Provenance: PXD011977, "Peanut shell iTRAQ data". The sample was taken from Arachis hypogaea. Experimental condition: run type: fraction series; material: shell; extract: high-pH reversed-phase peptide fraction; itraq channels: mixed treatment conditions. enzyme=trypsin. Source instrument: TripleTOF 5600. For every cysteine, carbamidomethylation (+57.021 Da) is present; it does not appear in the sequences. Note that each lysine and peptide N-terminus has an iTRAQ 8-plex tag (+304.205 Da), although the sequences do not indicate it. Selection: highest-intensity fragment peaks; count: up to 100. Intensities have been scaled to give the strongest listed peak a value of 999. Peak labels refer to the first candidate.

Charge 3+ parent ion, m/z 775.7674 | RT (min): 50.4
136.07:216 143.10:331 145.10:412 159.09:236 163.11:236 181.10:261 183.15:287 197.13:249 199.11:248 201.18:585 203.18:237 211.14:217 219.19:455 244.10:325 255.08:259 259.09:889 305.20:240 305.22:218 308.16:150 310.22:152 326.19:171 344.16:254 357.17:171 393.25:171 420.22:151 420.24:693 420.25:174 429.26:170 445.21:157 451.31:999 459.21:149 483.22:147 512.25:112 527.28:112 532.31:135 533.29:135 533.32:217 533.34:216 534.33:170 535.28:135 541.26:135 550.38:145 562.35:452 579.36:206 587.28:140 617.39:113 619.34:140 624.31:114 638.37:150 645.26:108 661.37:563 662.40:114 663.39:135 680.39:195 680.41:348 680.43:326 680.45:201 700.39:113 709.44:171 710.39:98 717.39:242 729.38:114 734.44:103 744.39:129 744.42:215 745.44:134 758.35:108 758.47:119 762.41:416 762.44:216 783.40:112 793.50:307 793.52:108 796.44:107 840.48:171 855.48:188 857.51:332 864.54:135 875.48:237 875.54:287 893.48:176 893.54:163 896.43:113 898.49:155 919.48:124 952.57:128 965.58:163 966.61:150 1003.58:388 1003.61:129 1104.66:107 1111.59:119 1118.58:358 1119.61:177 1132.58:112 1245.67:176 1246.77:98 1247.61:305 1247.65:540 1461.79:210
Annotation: y1 451.31; y3 680.43; y4 793.50; y5 864.54; y6 965.58; b1 420.24; b2 533.32; b3 661.37; b4 762.44; b6 1003.58; b7 1118.58; b8 1247.65; b10 1461.79; y2-NH3 562.35; y3-H2O 662.40; y3-NH3 663.39; y10-NH3++ 717.39; b4-H2O 744.42; b5-H2O 857.51
Candidates, best first: {"DIQTLQDELTAITQK": 0.99}
Modifications: only the fixed ones; Molecular formula: C87[13C]14H173N25[15N]2O34; Theoretical neutral mass: 2324.3049 Da; Error: -10.5 ppm; Explained intensity: 29%; Cleavages seen: 12 of 14; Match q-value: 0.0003; Protein match: Proton pump-interactor (Ahy_B08g092608, A0A444Y454); Location: 309-323; Protein's organism: Arachis hypogaea; Precursor neutral mass: 2324.280 Da; Residues the ladder does not order: L5-Q6, T13-Q14